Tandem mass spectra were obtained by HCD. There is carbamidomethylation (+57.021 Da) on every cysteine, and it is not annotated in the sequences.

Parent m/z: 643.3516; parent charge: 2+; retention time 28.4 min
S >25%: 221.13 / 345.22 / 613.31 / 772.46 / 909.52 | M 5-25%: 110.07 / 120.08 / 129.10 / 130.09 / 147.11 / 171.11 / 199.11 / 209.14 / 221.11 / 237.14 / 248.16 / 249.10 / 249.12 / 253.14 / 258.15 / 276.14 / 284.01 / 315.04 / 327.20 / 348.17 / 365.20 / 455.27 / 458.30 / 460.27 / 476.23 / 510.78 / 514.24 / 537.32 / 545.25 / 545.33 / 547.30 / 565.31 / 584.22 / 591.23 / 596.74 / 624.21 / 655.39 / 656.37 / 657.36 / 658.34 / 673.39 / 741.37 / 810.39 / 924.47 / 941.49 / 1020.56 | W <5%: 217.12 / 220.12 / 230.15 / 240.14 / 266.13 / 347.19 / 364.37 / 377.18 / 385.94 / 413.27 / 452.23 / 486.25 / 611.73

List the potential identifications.
TFQHVQSLPTK
ID confidence: 0.99

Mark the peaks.
147.11: y1; 248.16: y2; 345.22: y3; 458.30: y4; 545.33: y5; 673.39: y6; 772.46: y7; 909.52: y8; 455.27: y8^2+; 249.12: b2; 377.18: b3; 514.24: b4; 613.31: b5; 741.37: b6; 941.49: b8; 129.10: y1-H2O; 130.09: y1-NH3; 230.15: y2-H2O; 327.20: y3-H2O; 655.39: y6-H2O; 656.37: y6-NH3; 1020.56: y9-NH3; 510.78: y9-NH3^2+; 810.39: b7-H2O; 924.47: b8-NH3; 221.13: a2; 486.25: a4; 171.11: int PT-CO; 199.11: int PT; 209.14: int HV-CO; 237.14: int HV; 266.13: int QH; 276.14: int FQ; 365.20: int QHV; 452.23: int HVQS; 110.07: H immonium; 120.08: F immonium